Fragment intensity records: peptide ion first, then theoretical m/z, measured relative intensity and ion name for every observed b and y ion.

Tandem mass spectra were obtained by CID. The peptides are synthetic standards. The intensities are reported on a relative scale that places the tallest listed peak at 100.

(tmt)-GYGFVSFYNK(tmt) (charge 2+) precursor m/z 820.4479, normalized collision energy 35
287.192:12 (b1)
376.276:27 (y1)
450.255:21 (b2)
490.319:31 (y2)
507.276:21 (b3)
653.382:46 (y3)
654.345:73 (b4)
677.356:1 (y9(2+))
753.413:69 (b5)
800.450:31 (y4)
840.445:26 (b6)
887.482:100 (y5)
986.551:40 (y6)
987.514:40 (b7)
1133.619:16 (y7)
1150.577:25 (b8)
1190.641:38 (y8)
1264.620:25 (b9)
1353.704:12 (y9)

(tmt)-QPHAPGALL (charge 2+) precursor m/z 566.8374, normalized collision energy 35
332.192:7 (b4(2+))
339.700:2 (y7(2+))
358.229:10 (b1)
409.230:12 (b6(2+))
444.748:79 (b7(2+))
470.297:63 (y5)
501.290:100 (b8(2+))
541.334:13 (y6)
592.340:21 (b3)
663.378:86 (b4)
775.446:3 (y8)
888.489:3 (b7)

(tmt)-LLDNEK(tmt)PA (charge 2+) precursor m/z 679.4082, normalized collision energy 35
343.254:17 (b1)
456.338:14 (b2)
544.366:17 (y3)
571.365:78 (b3)
586.358:100 (b6(2+))
634.884:7 (b7(2+))
673.408:2 (y4)
685.408:4 (b4)
787.451:64 (y5)
814.451:28 (b5)
902.478:16 (y6)
1015.562:26 (y7)
1171.709:3 (b6)

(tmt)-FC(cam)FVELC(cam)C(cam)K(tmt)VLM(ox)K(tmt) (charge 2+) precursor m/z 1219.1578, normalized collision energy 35
376.276:25 (y1)
377.239:10 (b1)
523.311:14 (y2)
537.269:25 (b2)
626.880:2 (y6(2+))
636.395:20 (y3)
684.338:33 (b3)
706.895:3 (y7(2+))
735.464:9 (y4)
763.437:8 (y8(2+))
783.406:51 (b4)
827.958:5 (y9(2+))
851.930:10 (b9(2+))
877.493:3 (y10(2+))
901.464:32 (b10(2+))
912.449:100 (b5)
951.027:10 (y11(2+))
958.006:57 (b11(2+))
1025.533:57 (b6)
1031.042:25 (y12(2+))
1031.524:37 (b12(2+))
1092.722:11 (y5)
1185.563:30 (b7)
1252.752:16 (y6)
1345.594:8 (b8)
1412.783:46 (y7)
1525.867:50 (y8)
1654.909:47 (y9)
1702.852:40 (b9)
1753.978:19 (y10)
1801.920:67 (b10)
1901.046:9 (y11)
1915.004:67 (b11)

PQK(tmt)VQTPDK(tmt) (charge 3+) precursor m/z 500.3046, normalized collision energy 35
226.119:9 (b2)
246.155:1 (y2(2+))
292.192:27 (b3(2+))
294.681:10 (y3(2+))
341.726:26 (b4(2+))
345.205:6 (y4(2+))
376.276:22 (y1)
405.755:33 (b5(2+))
409.234:2 (y5(2+))
456.279:44 (b6(2+))
458.769:12 (y6(2+))
504.806:1 (b7(2+))
562.319:5 (b8(2+))
583.377:12 (b3)
588.355:100 (y3)
637.398:24 (y7(2+))
682.445:9 (b4)
689.403:39 (y4)
701.427:3 (y8(2+))
810.503:3 (b5)
817.462:8 (y5)
911.551:2 (b6)
916.530:2 (y6)

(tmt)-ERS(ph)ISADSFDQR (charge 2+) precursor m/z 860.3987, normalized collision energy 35
303.178:71 (y2)
359.213:8 (b1)
418.204:3 (y3)
515.314:9 (b2)
565.273:3 (y4)
603.245:2 (y10(2+))
651.800:2 (b9(2+))
652.305:100 (y5)
681.296:3 (y11(2+))
682.312:3 (b3)
709.314:2 (b10(2+))
767.332:17 (y6)
773.343:9 (b11(2+))
795.396:4 (b4)
838.369:15 (y7)
882.428:2 (b5)
925.401:13 (y8)
953.465:2 (b6)
1038.485:9 (y9)
1068.492:65 (b7)
1205.483:4 (y10)
1302.593:7 (b9)
1361.585:4 (y11)
1417.620:72 (b10)
1545.678:2 (b11)